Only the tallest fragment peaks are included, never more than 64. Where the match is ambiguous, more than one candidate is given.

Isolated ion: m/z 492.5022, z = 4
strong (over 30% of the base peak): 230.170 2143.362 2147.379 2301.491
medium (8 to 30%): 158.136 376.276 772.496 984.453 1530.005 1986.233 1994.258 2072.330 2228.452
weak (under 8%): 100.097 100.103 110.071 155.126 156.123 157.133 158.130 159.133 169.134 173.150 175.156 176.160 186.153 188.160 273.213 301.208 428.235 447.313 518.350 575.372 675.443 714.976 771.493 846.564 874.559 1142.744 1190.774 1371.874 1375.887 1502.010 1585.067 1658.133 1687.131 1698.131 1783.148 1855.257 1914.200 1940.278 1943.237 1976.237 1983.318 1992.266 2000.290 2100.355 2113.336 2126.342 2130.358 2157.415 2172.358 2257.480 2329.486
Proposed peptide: [TMT6plex]-MDPTDAK[TMT6plex]YHM[Oxidation]QR [0.30]; else [TMT6plex]-M[Oxidation]DPTDAK[TMT6plex]YHMQR [0.25]
Localization is not certain.
Assigned peaks, taking the likeliest candidate: 110.071 is H immonium, 230.170 is cleaved tag

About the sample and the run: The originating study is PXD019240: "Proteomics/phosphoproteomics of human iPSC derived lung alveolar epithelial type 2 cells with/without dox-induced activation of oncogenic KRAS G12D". The sample is from Homo sapiens. Sample details: strain: iPSC line with NKX2-1 GFP and SFTPC tdTomato reporters; material: iPSC-derived alveolar epithelial type 2 cells; genotype: doxycycline-inducible KRAS G12D in AAVS1; extract: whole proteome; tmt mix: doxycycline vs vehicle. Digestion of the proteins employed trypsin. The mass spectrometer was Q Exactive HF-X. Charge deconvolution was applied to those fragments whose charge was readable.